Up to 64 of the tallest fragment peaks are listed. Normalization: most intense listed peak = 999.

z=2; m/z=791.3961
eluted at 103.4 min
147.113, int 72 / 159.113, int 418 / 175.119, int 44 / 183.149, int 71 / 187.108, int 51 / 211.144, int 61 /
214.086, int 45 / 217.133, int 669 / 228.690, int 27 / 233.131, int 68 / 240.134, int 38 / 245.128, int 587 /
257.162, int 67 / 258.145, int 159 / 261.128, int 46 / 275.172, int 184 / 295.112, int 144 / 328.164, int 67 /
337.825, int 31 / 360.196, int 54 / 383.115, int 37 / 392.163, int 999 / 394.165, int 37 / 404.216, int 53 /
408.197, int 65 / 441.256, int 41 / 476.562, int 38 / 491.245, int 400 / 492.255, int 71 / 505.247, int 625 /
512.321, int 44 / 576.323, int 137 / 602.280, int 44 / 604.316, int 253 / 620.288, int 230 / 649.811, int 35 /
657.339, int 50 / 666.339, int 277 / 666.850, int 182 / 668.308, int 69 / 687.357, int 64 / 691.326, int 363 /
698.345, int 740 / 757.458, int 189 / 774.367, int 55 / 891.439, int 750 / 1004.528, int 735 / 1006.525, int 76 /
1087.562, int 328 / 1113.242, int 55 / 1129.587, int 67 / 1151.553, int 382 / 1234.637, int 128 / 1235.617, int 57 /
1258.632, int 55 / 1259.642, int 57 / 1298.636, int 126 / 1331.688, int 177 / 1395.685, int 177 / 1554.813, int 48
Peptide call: SVPFM[+15.9949]LVTAESEQK (confidence 0.99)
PTMs: oxidation on M5 | Mass error: +1.3 ppm | Share of listed intensity explained: 82% | Cleavages seen: 11 of 13 | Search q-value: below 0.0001 | From protein: Response regulator (B9G79_09925, A0A1Z3N8R7) | Species: Bdellovibrio bacteriovorus | Precursor neutral mass: 1580.778 Da
Interpreted peaks: 147.113 = y1; 159.113 = a2; 187.108 = b2; 217.133 = int(PF-CO); 233.131 = int(M[+15.9949]L-CO); 245.128 = int(PF); 257.162 = y2-H2O; 258.145 = y2-NH3; 261.128 = int(M[+15.9949]L); 275.172 = y2; 295.112 = int(FM[+15.9949]); 360.196 = int(M[+15.9949]LV); 392.163 = int(PFM[+15.9949]); 404.216 = y3; 408.197 = int(FM[+15.9949]L); 491.245 = y4; 505.247 = int(PFM[+15.9949]L); 602.280 = y5-H2O; 604.316 = int(PFM[+15.9949]LV); 620.288 = y5; 649.811 = y11(2+); 691.326 = y6; 698.345 = y12(2+); 774.367 = y7-H2O; 891.439 = y8; 1004.528 = y9; 1087.562 = y10-CH4SO; 1151.553 = y10; 1234.637 = y11-CH4SO; 1298.636 = y11; 1331.688 = y12-CH4SO; 1395.685 = y12

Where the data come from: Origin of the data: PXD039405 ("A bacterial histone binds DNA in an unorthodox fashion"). Recorded for this sample: organism: Bdellovibrio bacteriovorus; material: cells; extract: whole cell extract; method: Q Exactive, HCD, 120 min gradient. Enzyme: trypsin. Method used for fragmentation: HCD.